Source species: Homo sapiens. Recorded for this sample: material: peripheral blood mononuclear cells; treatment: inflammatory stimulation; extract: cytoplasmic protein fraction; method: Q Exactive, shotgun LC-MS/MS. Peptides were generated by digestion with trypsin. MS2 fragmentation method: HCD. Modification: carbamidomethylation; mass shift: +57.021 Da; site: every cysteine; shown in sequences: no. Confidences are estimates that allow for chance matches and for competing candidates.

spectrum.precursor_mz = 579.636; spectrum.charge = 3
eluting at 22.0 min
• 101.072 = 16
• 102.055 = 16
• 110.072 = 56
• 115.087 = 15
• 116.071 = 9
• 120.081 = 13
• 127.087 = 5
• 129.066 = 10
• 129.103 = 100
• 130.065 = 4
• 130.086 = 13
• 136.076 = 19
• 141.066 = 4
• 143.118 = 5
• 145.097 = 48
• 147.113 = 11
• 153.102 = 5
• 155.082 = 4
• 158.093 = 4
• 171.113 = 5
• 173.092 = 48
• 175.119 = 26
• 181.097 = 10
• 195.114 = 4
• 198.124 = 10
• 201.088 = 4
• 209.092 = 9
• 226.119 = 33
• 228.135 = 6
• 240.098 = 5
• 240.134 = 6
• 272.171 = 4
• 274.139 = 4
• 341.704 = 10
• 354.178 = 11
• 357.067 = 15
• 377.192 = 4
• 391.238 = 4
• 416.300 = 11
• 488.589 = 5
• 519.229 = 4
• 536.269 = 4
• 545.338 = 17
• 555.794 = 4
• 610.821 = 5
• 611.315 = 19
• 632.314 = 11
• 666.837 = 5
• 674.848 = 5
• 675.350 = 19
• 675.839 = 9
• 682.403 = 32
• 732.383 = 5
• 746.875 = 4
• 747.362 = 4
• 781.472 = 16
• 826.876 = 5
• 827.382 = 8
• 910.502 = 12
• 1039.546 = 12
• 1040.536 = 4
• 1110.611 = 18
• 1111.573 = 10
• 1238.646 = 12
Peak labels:
175.12,y1
416.30,y3
545.34,y4
682.40,y5
341.70,y5 2+
781.47,y6
391.24,y6 2+
910.50,y7
1039.55,y8
1110.61,y9
555.79,y9 2+
1238.65,y10
732.38,y12 2+
488.59,y12 3+
173.09,b2
274.14,b3
827.38,b8
158.09,y1-NH3
610.82,y10-H2O 2+
611.32,y10-NH3 2+
674.85,y11-H2O 2+
675.35,y11-NH3 2+
155.08,b2-H2O
145.10,a2
198.12,internal-PQ-CO
201.09,internal-AQ(deam)
226.12,internal-PQ
354.18,internal-PQQ
101.07,immonium Q
102.06,immonium E
110.07,immonium H
Sequence: TATPQQAQ(deam)EVHEKLR
Conf.: 95%
Mods: deamidation on Q8
Bond coverage: 11 of 14
Protein: Triosephosphate isomerase (TPI1, P60174)
Neutral mass: 1735.886 Da
Stretches of unproven order: T1-A2, P4-Q5, K13-L14